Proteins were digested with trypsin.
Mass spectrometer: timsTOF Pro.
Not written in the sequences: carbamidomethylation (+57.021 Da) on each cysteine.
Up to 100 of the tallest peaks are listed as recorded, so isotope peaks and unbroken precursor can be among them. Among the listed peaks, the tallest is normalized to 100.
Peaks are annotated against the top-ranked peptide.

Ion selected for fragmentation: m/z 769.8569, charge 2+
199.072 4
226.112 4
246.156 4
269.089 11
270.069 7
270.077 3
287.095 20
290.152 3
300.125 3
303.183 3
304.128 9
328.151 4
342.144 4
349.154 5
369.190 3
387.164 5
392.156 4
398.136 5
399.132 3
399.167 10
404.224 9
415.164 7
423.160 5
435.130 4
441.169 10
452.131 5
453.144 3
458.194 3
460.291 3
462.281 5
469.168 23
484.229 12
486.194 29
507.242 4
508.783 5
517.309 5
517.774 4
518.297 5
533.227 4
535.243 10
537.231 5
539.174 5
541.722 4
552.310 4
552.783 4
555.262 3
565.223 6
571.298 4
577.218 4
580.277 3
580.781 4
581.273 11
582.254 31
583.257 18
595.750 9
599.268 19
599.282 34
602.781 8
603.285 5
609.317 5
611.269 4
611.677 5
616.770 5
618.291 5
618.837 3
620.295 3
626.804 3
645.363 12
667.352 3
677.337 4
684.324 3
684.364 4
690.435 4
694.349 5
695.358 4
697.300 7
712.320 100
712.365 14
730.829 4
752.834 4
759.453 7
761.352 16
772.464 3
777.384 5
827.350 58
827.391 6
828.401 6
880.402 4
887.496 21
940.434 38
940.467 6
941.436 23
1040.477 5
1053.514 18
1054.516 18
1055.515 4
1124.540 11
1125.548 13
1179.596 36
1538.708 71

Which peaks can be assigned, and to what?
290.152 [y2+ +DR]; 484.229 [y4+ +GH]; 712.320 [y6+ +PM]; 827.350 [y7+ +D]; 940.434 [y8+ +I]; 1053.514 [y9+ +L]; 1124.540 [y10+ +A]; 626.804 [y11++ +Q]; 287.095 [b3+ +DGN]; 415.164 [b4+ +Q]; 486.194 [b5+ +A]; 599.282 [b6+ +L]; 712.365 [b7+ +I]; 827.391 [b8+ +D]; 618.291 [y11-NH3++]; 269.089 [b3-H2O+]; 270.069 [b3-NH3+]; 398.136 [b4-NH3+]; 469.168 [b5-NH3+]; 581.273 [b6-H2O+]; 582.254 [b6-NH3+]; 694.349 [b7-H2O+]; 616.770 [b12-NH3++]; 387.164 [a4+]; 684.364 [a7+]; 761.352 [precursor-NH3++]; 1538.708 [precursor+]; 583.257 [b6-NH3+ M+1]; 695.358 [b7-H2O+ M+1]; 828.401 [b8+ M+1]; 941.436 [y8+ M+1]; 1054.516 [y9+ M+1]; 1055.515 [y9+ M+2]; 1125.548 [y10+ M+1]

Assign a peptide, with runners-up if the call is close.
DGNQALIDPMGHDR (0.99)

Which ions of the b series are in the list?
b3, b4, b5, b6, b7 and b8.

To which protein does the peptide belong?
2-isopropylmalate synthase (leuA, Q57BV2), residues 59 to 72.

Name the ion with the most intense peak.
You are looking at y6+ at m/z 712.320, which corresponds to the last 6 residues (PMGHDR), charge 1+.